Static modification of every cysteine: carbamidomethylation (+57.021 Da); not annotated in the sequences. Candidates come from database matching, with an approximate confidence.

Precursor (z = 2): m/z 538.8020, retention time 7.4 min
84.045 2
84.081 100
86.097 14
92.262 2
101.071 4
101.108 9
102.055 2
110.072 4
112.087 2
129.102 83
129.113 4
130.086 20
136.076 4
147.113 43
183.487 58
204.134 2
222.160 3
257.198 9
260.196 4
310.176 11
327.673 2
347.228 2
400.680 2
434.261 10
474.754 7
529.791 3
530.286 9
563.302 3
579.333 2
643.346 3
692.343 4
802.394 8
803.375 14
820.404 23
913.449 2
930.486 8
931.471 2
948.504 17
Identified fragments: y1+ +K 147.113, y2+ +L 260.196, y3+ +S 347.228, y4+ +S 434.261, y5+ +E 563.302, y6+ +E 692.343, y7+ +Q 820.404, y8+ +K 948.504, y8++ 474.754, b2+ +KK 257.198, b5+ +QEE 643.346, b8+ +SSL 930.486, y1-H2O+ 129.102, y1-NH3+ 130.086, y7-H2O+ 802.394, y7-NH3+ 803.375, y8-NH3+ 931.471, b8-NH3+ 913.449, a1+ 101.108, parent-H2O++ 529.791, parent-NH3++ 530.286, immonium E-H2O 84.045, immonium K-NH3 84.081, immonium L/I 86.097, immonium Q 101.071, immonium E 102.055
Possible peptides:
  KKQEESSLK (99%)
Modifications: none | Elemental formula: C45H81N13O17 | Error: +2.0 ppm | Protein match: Serine/threonine-protein kinase WNK1 (WNK1, Q9H4A3) | Location: 582-590

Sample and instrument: The sample originates from Homo sapiens. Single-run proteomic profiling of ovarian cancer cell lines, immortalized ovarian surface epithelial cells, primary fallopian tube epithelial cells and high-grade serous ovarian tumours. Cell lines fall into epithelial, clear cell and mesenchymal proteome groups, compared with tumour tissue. Proteins were subjected to digestion with trypsin. How were the ions fragmented? By HCD.